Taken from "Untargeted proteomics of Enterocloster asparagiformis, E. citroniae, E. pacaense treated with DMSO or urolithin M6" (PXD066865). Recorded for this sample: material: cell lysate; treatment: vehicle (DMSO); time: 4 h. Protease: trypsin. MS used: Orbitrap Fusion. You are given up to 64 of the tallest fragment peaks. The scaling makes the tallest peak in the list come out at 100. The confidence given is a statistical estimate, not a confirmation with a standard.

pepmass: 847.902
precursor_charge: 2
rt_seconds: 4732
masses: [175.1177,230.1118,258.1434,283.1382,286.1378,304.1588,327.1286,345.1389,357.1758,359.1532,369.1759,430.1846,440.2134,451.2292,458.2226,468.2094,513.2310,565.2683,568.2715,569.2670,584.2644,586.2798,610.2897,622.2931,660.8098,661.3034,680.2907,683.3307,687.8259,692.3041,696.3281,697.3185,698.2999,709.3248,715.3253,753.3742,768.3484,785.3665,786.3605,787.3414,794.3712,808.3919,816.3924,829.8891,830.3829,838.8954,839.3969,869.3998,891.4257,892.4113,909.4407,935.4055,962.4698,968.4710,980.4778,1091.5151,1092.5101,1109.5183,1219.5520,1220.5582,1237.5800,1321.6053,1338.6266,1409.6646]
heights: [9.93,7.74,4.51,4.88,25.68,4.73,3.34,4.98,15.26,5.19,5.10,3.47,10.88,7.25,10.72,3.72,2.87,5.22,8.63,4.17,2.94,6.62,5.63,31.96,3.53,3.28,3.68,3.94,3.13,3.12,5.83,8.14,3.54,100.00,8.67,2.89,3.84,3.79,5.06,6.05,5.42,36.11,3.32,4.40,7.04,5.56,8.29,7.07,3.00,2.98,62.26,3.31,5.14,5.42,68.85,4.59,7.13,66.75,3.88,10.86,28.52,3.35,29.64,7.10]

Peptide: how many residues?
It has 16 residues.

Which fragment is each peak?
m/z 175.1177: y1
m/z 230.1118: TQ internal
m/z 258.1434: a3
m/z 286.1378: b3
m/z 304.1588: y2
m/z 357.1758: b4
m/z 359.1532: TQE internal
m/z 440.2134: b5-H2O
m/z 451.2292: y3
m/z 458.2226: b5
m/z 565.2683: y4
m/z 568.2715: b6-H2O
m/z 586.2798: b6
m/z 610.2897: y11-H2O 2+
m/z 622.2931: y5
m/z 660.8098: y12-H2O 2+
m/z 661.3034: y12-NH3 2+
m/z 692.3041: y6-NH3
m/z 696.3281: y13-H2O 2+
m/z 697.3185: b7-H2O
m/z 698.2999: b7-NH3
m/z 709.3248: y6
m/z 715.3253: b7
m/z 768.3484: b8-H2O
m/z 786.3605: b8
m/z 808.3919: y7
m/z 838.8954: precursor-H2O 2+
m/z 839.3969: precursor-H2O 2+ isotope
m/z 869.3998: b9-H2O
m/z 891.4257: y8-H2O
m/z 892.4113: y8-NH3
m/z 909.4407: y8
m/z 962.4698: y9-H2O
m/z 968.4710: b10-H2O
m/z 980.4778: y9
m/z 1091.5151: y10-H2O
m/z 1109.5183: y10
m/z 1220.5582: y11-NH3
m/z 1237.5800: y11
m/z 1321.6053: y12-NH3
m/z 1338.6266: y12
m/z 1409.6646: y13

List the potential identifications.
1. GDIATQEATVSGNFER 99%

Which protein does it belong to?
Pyruvate, phosphate dikinase (ppdK, A0A3E2VQK9, Enterocloster citroniae), residues 510 to 525 (not unique: other genes encoding it, 2).

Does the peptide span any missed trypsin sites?
None present.

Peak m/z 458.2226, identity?
Ion: b5. m/z: 458.2226. Corresponds to the first 5 residues (GDIAT), charge 1+.